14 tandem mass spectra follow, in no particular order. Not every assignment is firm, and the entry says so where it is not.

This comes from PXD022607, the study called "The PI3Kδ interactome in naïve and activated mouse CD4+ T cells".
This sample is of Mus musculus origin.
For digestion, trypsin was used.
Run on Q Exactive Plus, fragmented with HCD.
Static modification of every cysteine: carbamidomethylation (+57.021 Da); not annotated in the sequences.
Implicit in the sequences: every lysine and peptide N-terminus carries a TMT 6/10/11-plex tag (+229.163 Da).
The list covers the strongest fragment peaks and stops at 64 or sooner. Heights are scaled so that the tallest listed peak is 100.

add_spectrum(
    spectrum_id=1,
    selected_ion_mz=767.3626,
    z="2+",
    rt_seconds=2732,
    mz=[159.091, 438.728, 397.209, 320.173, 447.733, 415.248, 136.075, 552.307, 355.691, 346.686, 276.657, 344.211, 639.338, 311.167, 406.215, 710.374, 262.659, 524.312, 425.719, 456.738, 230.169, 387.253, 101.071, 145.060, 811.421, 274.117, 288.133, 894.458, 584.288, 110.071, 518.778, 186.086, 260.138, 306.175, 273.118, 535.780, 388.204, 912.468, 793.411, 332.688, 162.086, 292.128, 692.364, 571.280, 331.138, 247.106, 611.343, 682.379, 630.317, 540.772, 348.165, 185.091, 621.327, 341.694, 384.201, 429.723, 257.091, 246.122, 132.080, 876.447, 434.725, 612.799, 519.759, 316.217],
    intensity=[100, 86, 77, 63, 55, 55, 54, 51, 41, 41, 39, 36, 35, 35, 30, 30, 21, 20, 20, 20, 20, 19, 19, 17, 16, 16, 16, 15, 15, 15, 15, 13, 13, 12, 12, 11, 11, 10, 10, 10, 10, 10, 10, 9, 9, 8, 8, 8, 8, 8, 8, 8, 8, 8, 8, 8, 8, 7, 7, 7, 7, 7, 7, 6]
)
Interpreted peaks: no ion series assigned
Best candidate: none found

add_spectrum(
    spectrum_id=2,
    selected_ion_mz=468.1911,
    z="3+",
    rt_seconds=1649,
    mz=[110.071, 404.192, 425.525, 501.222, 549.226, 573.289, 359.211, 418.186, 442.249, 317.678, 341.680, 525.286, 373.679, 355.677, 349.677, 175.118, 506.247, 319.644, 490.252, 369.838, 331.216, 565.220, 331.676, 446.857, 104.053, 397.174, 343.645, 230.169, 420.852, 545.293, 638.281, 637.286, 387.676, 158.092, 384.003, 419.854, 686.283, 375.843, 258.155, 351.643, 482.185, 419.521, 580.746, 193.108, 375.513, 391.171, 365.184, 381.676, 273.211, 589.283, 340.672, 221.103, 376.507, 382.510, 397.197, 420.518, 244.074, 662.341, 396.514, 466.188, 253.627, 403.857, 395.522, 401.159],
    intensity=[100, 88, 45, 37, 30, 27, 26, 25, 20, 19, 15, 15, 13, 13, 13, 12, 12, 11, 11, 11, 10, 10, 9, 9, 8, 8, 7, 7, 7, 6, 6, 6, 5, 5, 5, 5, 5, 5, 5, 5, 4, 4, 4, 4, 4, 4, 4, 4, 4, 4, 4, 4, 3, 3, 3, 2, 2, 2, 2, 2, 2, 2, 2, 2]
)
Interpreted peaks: no ion series assigned
Best candidate: unidentified

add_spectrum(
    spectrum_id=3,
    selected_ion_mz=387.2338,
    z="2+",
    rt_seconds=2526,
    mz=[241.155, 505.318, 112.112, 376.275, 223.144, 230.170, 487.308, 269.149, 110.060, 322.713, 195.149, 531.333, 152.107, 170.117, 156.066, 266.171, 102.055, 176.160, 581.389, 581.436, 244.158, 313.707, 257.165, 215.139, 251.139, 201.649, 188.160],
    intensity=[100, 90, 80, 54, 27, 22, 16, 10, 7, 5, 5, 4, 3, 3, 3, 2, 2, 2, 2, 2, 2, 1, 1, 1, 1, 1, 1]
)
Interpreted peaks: no ion series assigned
Best candidate: no peptide assigned

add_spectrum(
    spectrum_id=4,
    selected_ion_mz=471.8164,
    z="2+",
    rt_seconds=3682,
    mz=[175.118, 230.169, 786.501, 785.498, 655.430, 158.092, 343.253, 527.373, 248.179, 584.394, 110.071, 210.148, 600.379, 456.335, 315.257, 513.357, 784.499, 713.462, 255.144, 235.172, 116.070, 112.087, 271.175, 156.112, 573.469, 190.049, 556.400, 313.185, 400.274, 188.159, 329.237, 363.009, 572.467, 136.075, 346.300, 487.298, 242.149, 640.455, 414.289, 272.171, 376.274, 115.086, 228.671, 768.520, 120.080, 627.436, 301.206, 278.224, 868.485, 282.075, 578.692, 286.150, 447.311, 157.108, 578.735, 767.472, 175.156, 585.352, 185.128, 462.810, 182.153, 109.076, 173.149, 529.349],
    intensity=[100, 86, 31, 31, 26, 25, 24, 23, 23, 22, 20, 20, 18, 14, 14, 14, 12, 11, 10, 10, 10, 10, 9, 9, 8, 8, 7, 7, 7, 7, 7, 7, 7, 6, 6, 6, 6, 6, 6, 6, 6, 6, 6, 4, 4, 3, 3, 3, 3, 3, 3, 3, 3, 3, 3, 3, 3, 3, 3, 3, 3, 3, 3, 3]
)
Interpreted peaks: 175.118 is y(1), 487.298 is y(5), 600.379 is y(6), 343.253 is b(1), 456.335 is b(2), 513.357 is b(3), 584.394 is b(4), 655.430 is b(5), 768.520 is b(6), 157.108 is y(1)-H2O, 158.092 is y(1)-NH3, 271.175 is y(2)-NH3, 315.257 is a(1), 556.400 is a(4), 627.436 is a(5), 462.810 is parent-H2O^2, 242.149 is internal LGA, 313.185 is internal LGAA, 112.087 is imm(R-NH3), 230.169 is cleaved tag
Best candidate: LLGAALR - 0.80

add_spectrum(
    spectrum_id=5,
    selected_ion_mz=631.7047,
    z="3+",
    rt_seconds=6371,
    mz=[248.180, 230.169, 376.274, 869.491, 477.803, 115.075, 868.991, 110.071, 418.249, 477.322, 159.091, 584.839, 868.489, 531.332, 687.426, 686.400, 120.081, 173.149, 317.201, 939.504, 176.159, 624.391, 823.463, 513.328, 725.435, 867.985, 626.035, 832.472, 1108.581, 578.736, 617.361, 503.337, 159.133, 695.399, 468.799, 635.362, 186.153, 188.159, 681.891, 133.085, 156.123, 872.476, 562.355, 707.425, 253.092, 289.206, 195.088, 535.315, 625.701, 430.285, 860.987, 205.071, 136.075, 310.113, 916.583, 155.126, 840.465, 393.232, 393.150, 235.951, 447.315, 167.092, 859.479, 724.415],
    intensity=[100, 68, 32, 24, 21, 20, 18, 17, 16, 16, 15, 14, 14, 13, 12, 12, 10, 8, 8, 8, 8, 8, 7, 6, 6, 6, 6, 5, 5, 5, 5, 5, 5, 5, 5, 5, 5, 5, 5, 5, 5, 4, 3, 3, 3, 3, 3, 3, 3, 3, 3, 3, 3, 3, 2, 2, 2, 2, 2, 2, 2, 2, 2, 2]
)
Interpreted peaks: no ion series assigned
Best candidate: not identified

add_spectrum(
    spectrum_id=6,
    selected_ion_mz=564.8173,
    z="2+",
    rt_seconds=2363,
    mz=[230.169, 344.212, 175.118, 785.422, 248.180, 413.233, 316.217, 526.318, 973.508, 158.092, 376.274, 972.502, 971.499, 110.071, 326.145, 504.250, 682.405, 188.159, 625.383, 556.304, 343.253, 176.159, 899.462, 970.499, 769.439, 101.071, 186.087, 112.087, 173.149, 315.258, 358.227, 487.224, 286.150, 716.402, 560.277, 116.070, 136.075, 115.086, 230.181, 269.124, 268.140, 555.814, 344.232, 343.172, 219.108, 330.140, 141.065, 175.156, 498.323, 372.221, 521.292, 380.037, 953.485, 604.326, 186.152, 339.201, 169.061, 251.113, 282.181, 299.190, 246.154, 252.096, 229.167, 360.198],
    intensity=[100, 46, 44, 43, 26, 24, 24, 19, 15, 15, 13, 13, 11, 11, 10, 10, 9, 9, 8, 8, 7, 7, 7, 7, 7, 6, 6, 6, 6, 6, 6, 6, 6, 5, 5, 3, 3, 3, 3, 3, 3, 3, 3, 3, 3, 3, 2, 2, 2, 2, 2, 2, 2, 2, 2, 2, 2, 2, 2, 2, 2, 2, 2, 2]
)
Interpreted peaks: 175.118 is y(1), 360.198 is y(3), 504.250 is y(5), 785.422 is y(8), 344.212 is b(1), 625.383 is b(4), 682.405 is b(5), 769.439 is b(6), 158.092 is y(1)-NH3, 343.172 is y(3)-NH3, 487.224 is y(5)-NH3, 316.217 is a(1), 555.814 is parent-H2O^2, 556.304 is parent-NH3^2, 282.181 is internal PAL, 330.140 is internal GSAN, 339.201 is internal PALG, 112.087 is imm(R-NH3), 230.169 is cleaved tag
Best candidate: NPALGSANR - 0.50

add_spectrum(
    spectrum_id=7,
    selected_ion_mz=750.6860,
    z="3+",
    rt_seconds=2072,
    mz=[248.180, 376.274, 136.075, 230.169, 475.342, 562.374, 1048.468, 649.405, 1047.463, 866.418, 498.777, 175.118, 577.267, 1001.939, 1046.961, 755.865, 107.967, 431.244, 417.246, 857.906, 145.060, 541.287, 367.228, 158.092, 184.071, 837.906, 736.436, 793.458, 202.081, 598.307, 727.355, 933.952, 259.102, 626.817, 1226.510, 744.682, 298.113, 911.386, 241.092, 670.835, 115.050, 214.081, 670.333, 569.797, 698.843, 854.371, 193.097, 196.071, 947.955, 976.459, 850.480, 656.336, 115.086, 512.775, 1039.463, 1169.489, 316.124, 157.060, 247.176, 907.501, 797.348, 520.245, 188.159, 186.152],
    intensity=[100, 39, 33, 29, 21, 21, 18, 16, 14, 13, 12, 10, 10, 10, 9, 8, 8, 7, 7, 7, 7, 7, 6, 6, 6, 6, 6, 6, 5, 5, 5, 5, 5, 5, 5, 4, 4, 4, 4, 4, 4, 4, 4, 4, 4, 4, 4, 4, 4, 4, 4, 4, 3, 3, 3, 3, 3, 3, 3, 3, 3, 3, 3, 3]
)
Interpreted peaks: no ion series assigned
Best candidate: unidentified

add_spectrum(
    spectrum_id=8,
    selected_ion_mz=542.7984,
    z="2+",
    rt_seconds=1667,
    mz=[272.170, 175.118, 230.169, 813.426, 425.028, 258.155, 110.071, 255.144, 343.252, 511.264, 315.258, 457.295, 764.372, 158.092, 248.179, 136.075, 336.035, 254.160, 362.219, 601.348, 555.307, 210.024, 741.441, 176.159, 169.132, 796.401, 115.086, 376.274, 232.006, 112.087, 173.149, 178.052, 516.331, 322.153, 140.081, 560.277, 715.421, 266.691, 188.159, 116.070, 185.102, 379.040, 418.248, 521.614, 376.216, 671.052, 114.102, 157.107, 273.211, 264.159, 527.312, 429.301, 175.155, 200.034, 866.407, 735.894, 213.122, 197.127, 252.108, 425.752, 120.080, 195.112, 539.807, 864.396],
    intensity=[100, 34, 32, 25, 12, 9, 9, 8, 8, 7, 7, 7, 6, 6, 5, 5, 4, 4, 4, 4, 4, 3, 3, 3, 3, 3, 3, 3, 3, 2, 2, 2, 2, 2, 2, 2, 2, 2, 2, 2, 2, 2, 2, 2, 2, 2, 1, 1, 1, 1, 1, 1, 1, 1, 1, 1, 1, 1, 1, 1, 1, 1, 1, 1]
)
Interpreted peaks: 175.118 is y(1), 272.170 is y(2), 343.252 is b(1), 457.295 is b(2), 601.348 is b(4), 813.426 is b(6), 157.107 is y(1)-H2O, 158.092 is y(1)-NH3, 254.160 is y(2)-H2O, 255.144 is y(2)-NH3, 796.401 is b(6)-NH3, 315.258 is a(1), 429.301 is a(2), 516.331 is a(3), 112.087 is imm(R-NH3), 230.169 is cleaved tag
Best candidate: INSGPDPR - 0.65

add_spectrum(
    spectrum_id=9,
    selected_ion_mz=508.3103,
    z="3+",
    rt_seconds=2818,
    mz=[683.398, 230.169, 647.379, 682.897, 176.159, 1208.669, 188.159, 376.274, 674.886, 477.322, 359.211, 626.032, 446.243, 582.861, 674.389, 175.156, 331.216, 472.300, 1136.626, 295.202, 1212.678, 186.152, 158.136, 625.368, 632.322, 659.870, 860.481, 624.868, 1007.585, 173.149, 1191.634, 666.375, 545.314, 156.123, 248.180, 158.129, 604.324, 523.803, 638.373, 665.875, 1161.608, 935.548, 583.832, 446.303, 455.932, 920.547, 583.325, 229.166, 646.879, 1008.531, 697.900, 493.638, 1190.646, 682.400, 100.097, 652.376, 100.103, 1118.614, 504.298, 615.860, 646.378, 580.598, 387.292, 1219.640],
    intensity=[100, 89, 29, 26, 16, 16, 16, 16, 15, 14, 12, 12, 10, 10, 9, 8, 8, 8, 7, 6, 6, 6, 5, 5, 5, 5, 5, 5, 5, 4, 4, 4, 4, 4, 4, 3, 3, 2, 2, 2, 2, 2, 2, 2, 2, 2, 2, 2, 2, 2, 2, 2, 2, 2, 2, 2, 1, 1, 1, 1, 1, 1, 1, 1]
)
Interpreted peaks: 376.274 is y(1), 477.322 is y(2), 446.303 is y(4)^2, 582.861 is y(6)^2, 359.211 is b(1), 472.300 is b(2), 632.322 is b(3), 523.803 is b(5)^2, 331.216 is a(1), 604.324 is a(3), 230.169 is cleaved tag
Best candidate: ELCGKTK - 0.65

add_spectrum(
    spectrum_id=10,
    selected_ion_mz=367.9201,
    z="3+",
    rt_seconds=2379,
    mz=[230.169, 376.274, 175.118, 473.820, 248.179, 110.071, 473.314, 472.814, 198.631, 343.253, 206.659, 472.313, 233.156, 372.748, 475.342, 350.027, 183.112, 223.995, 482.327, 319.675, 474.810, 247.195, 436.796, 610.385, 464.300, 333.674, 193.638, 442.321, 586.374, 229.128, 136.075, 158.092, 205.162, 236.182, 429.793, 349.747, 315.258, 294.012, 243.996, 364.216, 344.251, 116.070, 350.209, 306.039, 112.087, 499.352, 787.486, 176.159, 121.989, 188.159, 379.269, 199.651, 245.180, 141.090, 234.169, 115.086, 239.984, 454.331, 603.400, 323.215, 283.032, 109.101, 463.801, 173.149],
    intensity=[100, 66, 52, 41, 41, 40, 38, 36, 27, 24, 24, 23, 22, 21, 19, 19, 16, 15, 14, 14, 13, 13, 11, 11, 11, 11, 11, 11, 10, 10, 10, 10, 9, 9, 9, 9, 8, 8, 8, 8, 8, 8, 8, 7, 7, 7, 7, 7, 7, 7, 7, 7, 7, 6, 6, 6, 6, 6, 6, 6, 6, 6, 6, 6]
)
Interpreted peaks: no ion series assigned
Best candidate: no confident match

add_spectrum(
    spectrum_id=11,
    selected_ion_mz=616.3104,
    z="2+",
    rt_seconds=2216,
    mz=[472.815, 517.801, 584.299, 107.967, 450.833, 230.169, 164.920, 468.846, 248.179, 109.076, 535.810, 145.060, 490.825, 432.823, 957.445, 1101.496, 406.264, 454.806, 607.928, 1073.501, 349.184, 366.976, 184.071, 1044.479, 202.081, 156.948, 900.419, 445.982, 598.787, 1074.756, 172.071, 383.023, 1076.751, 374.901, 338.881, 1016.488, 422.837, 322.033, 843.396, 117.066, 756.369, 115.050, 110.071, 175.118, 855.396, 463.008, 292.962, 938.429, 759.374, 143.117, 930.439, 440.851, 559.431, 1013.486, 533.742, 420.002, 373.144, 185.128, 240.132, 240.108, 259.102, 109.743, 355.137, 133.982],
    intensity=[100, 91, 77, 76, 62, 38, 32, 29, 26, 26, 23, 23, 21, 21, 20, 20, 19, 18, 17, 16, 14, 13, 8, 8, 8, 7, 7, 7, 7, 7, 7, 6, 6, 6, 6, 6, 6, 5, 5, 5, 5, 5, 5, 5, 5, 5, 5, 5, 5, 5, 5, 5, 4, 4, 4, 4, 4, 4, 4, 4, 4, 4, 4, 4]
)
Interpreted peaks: no ion series assigned
Best candidate: none found

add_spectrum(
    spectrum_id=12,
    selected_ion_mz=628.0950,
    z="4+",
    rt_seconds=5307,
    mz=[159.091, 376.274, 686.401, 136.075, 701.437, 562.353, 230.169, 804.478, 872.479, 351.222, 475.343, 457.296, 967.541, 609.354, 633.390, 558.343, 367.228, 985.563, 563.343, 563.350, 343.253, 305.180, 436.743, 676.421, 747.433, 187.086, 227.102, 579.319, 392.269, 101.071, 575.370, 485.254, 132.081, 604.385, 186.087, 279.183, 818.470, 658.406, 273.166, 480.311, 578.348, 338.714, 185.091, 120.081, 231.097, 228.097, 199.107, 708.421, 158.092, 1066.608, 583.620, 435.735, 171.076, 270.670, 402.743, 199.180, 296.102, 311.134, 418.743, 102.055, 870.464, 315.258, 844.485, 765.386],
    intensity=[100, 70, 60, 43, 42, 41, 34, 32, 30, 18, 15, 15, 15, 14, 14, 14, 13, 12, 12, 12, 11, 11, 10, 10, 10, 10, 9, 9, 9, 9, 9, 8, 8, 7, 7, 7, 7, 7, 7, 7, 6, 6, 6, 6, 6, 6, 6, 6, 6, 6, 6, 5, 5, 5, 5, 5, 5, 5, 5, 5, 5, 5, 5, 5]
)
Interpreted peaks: no ion series assigned
Best candidate: no reliable match

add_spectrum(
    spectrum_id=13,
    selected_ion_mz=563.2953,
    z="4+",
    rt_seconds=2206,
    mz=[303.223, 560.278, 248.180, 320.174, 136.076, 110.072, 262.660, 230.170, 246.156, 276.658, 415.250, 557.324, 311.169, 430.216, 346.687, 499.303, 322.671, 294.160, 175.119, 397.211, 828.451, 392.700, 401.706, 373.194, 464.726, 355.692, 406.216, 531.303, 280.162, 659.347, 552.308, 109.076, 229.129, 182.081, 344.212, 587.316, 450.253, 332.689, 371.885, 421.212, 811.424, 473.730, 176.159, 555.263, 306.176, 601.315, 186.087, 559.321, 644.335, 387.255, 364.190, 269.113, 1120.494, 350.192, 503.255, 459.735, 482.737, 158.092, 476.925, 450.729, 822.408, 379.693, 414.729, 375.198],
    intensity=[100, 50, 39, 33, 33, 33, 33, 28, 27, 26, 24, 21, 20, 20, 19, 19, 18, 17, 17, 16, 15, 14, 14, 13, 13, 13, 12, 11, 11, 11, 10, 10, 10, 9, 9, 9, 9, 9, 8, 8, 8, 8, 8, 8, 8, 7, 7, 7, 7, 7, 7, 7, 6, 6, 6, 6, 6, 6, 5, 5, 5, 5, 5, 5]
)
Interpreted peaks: no ion series assigned
Best candidate: unassigned

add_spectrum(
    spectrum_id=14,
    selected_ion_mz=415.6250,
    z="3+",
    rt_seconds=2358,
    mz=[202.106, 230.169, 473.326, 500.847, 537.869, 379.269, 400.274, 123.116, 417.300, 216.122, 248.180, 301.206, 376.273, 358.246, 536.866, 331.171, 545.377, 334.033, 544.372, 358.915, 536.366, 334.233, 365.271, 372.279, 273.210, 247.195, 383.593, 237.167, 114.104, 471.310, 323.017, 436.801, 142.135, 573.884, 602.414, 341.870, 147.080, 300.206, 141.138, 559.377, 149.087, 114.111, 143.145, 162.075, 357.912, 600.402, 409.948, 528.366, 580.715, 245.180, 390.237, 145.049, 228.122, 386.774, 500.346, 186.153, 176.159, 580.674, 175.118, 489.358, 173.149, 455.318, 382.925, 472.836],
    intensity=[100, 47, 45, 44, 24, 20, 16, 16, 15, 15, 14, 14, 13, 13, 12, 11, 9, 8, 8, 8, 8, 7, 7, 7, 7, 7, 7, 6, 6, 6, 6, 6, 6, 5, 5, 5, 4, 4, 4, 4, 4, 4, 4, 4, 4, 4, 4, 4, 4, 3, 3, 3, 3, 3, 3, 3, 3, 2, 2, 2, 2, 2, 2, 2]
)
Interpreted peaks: no ion series assigned
Best candidate: no confident match